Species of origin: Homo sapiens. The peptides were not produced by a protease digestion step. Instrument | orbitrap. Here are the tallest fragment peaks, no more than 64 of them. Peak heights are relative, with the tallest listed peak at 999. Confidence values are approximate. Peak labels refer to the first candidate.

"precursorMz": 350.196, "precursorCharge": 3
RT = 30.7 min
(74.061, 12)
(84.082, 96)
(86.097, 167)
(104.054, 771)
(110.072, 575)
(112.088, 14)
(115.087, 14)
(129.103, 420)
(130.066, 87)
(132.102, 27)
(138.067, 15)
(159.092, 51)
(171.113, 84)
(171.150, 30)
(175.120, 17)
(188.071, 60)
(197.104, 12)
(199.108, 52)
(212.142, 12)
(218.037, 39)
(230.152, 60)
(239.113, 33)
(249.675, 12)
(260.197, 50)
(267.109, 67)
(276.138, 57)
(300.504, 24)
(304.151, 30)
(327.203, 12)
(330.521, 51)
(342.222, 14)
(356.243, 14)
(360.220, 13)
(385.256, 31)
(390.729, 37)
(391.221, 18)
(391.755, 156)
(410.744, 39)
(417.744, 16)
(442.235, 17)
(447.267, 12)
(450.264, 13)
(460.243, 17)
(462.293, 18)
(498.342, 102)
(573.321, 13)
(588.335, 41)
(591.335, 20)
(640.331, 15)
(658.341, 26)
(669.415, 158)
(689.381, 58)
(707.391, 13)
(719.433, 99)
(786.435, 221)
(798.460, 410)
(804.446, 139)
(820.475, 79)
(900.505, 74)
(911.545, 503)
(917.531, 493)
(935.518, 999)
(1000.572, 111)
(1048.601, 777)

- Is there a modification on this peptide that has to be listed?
  No, none.

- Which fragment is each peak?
  104.054: immonium M, 917.531: y_8, 86.097: immonium L/I, 719.433: y_6, 84.082: immonium K-NH3, 820.475: y_7, 900.505: y_8-NH3, 260.197: y_2, 410.744: y_7++, 132.102: y_1, 658.341: internal PTKETT, 591.335: y_5, 462.293: y_4, 460.243: internal TKET, 450.264: y_8-H2O++, 360.220: y_6++, 573.321: y_5-H2O, 74.061: immonium T, 327.203: internal PTK

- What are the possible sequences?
  1. MPTKETTKL (prob. 99%)

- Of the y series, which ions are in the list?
  y1, y2, y4, y5, y6, y7 and y8.

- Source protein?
  Mitotic checkpoint serine/threonine-protein kinase BUB1 beta (BUB1B, O60566), residues 472 to 480.